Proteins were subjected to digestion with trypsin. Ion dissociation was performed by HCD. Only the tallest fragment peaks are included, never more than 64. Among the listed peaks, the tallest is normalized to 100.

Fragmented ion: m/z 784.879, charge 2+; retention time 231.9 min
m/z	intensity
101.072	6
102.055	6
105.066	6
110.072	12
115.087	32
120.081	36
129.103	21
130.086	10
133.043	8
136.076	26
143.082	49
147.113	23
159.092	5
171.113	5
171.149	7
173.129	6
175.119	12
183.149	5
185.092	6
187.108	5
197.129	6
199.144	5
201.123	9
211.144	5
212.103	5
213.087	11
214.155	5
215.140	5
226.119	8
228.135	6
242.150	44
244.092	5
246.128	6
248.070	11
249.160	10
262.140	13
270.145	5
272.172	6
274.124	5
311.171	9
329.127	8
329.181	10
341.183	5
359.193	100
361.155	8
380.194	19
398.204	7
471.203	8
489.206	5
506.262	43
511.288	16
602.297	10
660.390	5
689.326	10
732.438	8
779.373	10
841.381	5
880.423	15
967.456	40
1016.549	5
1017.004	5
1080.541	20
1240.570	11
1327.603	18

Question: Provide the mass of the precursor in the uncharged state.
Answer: Evaluating 2 × (m/z − 1.00728) gives 1567.743 Da.

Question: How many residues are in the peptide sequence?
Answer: Residue count: 13.

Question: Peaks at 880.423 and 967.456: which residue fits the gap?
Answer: Subtraction gives 87.033, which matches the residue mass of serine (S) (87.032).

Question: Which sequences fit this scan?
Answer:
#1 [Carbamyl]-VVSC[Carbamidomethyl]LSTC[Carbamidomethyl]IFPDK, 0.99

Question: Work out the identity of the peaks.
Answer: 147.113 is y1 +K, 262.140 is y2 +D, 359.193 is y3 +P, 506.262 is y4 +F, 779.373 is y6 +C[Carbamidomethyl]I, 880.423 is y7 +T, 967.456 is y8 +S, 1080.541 is y9 +L, 1240.570 is y10 +C[Carbamidomethyl], 1327.603 is y11 +S, 143.082 is b1 +[Carbamyl]-V, 242.150 is b2 +V, 329.181 is b3 +S, 602.297 is b5 +C[Carbamidomethyl]L, 689.326 is b6 +S, 129.103 is y1-H2O, 130.086 is y1-NH3, 341.183 is y3-H2O, 311.171 is b3-H2O, 471.203 is b4-H2O, 115.087 is a1, 214.155 is a2, 173.129 is internal LS-CO, 185.092 is internal PD-CO, 187.108 is internal VS, 201.123 is internal LS, 213.087 is internal PD, 246.128 is internal C[Carbamidomethyl]L-CO, 248.070 is internal SC[Carbamidomethyl], 274.124 is internal C[Carbamidomethyl]L, 361.155 is internal SC[Carbamidomethyl]L, 120.081 is immonium F, 133.043 is immonium C(cam)